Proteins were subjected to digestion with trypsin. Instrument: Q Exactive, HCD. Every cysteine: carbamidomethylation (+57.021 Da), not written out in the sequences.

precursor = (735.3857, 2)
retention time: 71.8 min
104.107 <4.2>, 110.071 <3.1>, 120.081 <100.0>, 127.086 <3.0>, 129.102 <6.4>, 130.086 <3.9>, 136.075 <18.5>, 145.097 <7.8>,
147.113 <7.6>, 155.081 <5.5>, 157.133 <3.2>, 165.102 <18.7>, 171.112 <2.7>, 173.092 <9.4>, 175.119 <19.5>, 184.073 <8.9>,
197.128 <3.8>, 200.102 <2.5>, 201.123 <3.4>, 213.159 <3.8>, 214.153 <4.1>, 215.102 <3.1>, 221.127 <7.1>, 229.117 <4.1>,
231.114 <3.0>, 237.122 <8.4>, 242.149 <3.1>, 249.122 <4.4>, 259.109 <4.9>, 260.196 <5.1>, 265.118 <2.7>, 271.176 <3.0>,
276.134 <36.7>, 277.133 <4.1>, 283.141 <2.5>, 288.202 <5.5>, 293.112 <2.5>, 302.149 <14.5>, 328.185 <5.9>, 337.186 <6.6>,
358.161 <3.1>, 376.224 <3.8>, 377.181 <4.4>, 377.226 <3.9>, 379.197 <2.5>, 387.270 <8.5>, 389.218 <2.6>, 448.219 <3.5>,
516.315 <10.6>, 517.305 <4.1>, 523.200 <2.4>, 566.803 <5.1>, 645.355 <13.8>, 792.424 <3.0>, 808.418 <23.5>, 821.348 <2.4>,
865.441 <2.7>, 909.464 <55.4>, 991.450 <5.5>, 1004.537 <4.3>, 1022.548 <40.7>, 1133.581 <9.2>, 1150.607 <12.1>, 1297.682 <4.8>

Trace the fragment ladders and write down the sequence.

The neutral mass is 1468.757 Da for the 2+ precursor at m/z 735.3857.

The y ladder begins at 19.018 (water plus a proton) and is read from the C-terminus:
y1 175.119: +156.101 = R
y2 288.202: +113.083 = L/I
y3 387.270: +99.068 = V
y4 516.315: +129.045 = E
y5 645.355: +129.040 = E
y6 808.418: +163.063 = Y
y7 909.464: +101.046 = T
y8 1022.548: +113.084 = L/I
y9 1150.607: +128.059 = Q
y10 1297.682: +147.075 = F
MH+ exceeds the last y ion by 172.08, corresponding to a gap, perhaps A + T

b ladder, starting at 1.007 for a proton, read from the N-terminus:
b2 173.092: +172.085 = a gap, perhaps A + T
b4 448.219: +275.127 = a gap, perhaps F + Q, or K + M(+15.99)

Reading, N- to C-terminus: [172.085]FQLTYEEVLR (unresolved stretches are given as masses). Mass does not tell L from I, so L stands for either.

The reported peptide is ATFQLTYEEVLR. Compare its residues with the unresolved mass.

- AT: calculated 172.085, observed 172.085
The whole peptide comes to 1468.756 Da, against 1468.757 measured.

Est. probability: 99%
Labelled peaks:
ion	m/z
imm(F)	120.08
imm(Y)	136.08
a2	145.10
b2-18	155.08
b2	173.09
y1	175.12
internal EV-28	201.12
internal VL	213.16
internal QL-28	214.15
internal TF-28	221.13
internal EV	229.12
internal TF-18	231.11
internal TY-28	237.12
internal QL	242.15
internal TF	249.12
internal TY	265.12
y2-17	271.18
internal FQ	276.13
y2	288.20
internal YE	293.11
b3-18	302.15
internal EEV	358.16
internal TFQ	377.18
y3	387.27
internal FQL	389.22
b4	448.22
y4	516.32
internal TYEE	523.20
y9-18^2	566.80
y5	645.36
y6	808.42
y7	909.46
y8-18	1004.54
y8	1022.55
y9-17	1133.58
y9	1150.61
y10	1297.68